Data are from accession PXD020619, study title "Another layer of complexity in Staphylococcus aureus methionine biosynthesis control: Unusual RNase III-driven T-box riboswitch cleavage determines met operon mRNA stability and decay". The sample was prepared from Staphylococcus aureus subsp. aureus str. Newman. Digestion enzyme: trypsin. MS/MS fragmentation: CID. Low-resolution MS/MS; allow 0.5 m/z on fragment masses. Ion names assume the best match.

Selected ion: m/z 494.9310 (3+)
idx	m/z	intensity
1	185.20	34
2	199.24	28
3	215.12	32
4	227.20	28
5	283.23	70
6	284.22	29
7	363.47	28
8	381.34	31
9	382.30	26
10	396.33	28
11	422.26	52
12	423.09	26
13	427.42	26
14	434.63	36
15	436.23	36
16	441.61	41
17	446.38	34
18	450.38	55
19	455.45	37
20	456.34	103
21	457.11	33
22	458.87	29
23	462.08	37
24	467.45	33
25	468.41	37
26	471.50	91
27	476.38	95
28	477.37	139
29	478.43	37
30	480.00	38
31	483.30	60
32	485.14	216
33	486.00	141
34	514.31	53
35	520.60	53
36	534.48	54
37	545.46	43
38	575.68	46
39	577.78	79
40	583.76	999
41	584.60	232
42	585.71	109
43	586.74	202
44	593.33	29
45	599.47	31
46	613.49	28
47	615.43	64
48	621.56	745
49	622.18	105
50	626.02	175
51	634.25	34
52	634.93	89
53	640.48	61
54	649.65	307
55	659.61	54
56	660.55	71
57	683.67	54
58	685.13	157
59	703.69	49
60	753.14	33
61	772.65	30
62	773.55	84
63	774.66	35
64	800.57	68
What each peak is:
185.20  y(1)
215.12  b(2)
456.34  y(4)
615.43  b(6)
626.02  y(12)-18^2
634.93  y(12)^2
649.65  b(13)^2
800.57  b(8)
Proposed sequence: TLDGVEGQVQGITR(+10), 0.99
Mods: a heavy SILAC label on R14 | Theoretical neutral mass: 1481.7713 Da | Precursor mass error: -0.1 ppm | Share of listed intensity explained: 15% | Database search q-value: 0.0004 | From protein: UPF0478 protein SAV1739 (SAV1739, Q99TC5) | Position in protein: 40-53 | Order not fixed by the main ion series: T1-L2, D3-E6, G7-Q8, V9-Q10, G11-T13